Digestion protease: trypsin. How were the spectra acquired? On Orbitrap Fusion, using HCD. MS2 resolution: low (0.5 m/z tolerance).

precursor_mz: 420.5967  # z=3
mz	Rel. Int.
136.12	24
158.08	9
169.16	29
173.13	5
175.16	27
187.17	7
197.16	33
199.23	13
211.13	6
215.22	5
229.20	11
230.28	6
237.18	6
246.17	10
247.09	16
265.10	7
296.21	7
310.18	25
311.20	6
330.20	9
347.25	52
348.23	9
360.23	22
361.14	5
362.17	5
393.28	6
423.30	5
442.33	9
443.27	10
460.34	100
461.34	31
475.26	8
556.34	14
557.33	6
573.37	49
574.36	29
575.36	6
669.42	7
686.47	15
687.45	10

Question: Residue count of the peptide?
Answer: Length: 11 residues.

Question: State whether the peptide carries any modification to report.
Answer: No, there is none to report.

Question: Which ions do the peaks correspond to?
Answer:
* 175.16 = y1 +R
* 246.17 = y2 +A
* 347.25 = y3 +T
* 460.34 = y4 +L
* 573.37 = y5 +I
* 686.47 = y6 +L
* 393.28 = y7++ +V
* 265.10 = b2 +YT
* 475.26 = b4 +LP
* 158.08 = y1-NH3
* 229.20 = y2-NH3
* 330.20 = y3-NH3
* 443.27 = y4-NH3
* 247.09 = b2-H2O
* 360.23 = b3-H2O
* 237.18 = a2
* 556.34 = b5-H2O or y5-NH3
* 136.12 = immonium Y
* 361.14 = b3-H2O isotope
* 461.34 = y4 isotope

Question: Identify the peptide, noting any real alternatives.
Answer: YTLPVLILTAR (high, 99%)

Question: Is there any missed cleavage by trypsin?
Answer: None.